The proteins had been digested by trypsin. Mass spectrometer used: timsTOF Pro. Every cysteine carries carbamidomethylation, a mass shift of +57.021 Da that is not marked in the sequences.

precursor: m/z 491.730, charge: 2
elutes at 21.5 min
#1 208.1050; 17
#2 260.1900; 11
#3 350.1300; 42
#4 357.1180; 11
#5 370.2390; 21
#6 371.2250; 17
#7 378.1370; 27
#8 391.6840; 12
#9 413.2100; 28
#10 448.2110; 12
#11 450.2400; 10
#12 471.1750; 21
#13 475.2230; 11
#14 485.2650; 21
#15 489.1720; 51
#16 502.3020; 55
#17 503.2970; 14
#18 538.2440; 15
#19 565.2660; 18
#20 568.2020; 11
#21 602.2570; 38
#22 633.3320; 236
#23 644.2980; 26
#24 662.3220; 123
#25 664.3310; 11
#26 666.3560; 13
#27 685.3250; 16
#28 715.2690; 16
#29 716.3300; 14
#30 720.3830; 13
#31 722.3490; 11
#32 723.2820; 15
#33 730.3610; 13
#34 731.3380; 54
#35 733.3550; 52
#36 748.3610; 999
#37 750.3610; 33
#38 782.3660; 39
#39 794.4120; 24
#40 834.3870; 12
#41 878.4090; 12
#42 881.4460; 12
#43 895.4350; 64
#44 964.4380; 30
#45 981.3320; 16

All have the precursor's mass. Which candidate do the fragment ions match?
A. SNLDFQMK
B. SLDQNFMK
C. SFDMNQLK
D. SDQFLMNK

(C)
b and y ions matched: 1 for A, 2 for B, 6 for C and 1 for D.

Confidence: high, 99%
Ion assignments: 748.3610 -> y6 | 633.3320 -> y5 | 895.4350 -> y7 | 502.3020 -> y4 | 731.3380 -> y6-NH3 | 489.1720 -> DMNQ internal | 350.1300 -> b3 | 485.2650 -> y4-NH3 | 371.2250 -> y3-NH3 | 723.2820 -> b6 | 730.3610 -> y6-H2O | 878.4090 -> y7-NH3